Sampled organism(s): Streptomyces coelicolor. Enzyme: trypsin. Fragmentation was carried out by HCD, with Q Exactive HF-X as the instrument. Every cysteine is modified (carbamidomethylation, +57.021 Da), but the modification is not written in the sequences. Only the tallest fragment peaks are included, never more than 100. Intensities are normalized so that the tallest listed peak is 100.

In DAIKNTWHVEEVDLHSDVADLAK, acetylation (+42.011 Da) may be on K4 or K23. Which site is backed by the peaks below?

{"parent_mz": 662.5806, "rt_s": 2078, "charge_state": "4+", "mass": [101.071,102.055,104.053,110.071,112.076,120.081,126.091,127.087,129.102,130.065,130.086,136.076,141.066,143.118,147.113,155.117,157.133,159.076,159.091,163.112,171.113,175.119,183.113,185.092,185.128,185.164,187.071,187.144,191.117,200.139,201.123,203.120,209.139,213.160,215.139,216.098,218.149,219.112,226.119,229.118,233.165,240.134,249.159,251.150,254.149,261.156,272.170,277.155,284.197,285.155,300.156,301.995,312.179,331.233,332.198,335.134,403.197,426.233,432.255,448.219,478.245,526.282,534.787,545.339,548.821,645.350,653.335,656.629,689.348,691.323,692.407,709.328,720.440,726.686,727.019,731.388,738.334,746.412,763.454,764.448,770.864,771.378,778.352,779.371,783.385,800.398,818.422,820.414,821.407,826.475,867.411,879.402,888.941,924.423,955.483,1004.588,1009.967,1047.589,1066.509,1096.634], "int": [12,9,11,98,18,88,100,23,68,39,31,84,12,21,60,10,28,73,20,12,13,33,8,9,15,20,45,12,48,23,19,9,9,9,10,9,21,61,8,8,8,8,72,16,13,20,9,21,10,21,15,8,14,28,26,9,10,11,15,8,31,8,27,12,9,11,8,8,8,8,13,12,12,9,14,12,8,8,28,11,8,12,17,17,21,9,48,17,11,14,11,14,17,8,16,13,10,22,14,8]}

Compatible with y1 at 147.113, y9^2+ at 478.245 and y8 at 818.422: K4. Not compatible: K23. site: K4 | peptide: DAIK[+42.0106]NTWHVEEVDLHSDVADLAK.

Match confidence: 99%
Explained peaks: 102.06 imm E, 110.07 imm H, 126.09 imm K(ac)-NH3, 129.10 y1-H2O, 130.09 y1-NH3, 143.12 imm K(ac), 147.11 y1, 159.08 a2, 159.09 imm W, 187.07 b2, 200.14 y2-H2O, 201.12 y2-NH3, 218.15 y2, 300.16 b3, 331.23 y3, 478.25 y9^2+, 534.79 y10^2+, 726.69 y19^3+, 727.02 y19^3+ iso1, 731.39 y7, 783.39 y20^3+, 818.42 y8, 820.41 y15^2+, 888.94 y16^2+, 955.48 y9